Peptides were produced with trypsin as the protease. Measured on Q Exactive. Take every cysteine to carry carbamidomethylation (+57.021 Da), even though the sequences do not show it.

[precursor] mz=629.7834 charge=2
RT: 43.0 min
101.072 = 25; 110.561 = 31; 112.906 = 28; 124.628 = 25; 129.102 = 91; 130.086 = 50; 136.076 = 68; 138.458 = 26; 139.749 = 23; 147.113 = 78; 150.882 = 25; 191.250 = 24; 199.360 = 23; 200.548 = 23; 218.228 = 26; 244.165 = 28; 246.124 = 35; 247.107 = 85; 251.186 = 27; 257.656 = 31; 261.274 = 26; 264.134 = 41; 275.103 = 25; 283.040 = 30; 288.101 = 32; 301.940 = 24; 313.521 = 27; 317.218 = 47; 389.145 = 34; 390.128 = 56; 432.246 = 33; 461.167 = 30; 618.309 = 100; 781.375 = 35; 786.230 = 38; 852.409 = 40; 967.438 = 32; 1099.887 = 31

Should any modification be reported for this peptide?
Modifications to report: none.

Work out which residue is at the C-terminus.
K, that is, lysine.

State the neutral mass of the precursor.
Mass (neutral) 1257.552 Da, computed as (m/z − 1.00728) × 2.

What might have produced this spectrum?
- QYDAYGEDGLK: confident, 99%

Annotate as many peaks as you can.
y6	618.309
y1-H2O	129.102
y1	147.113
imm(Y)	136.076
b3-NH3	390.128
y1-NH3	130.086
y3	317.218
a2	264.134
y8	852.409
y7	781.375
b3-H2O	389.145
y4	432.246
y9	967.438
b4-NH3	461.167
b2-NH3	275.103
a1	101.072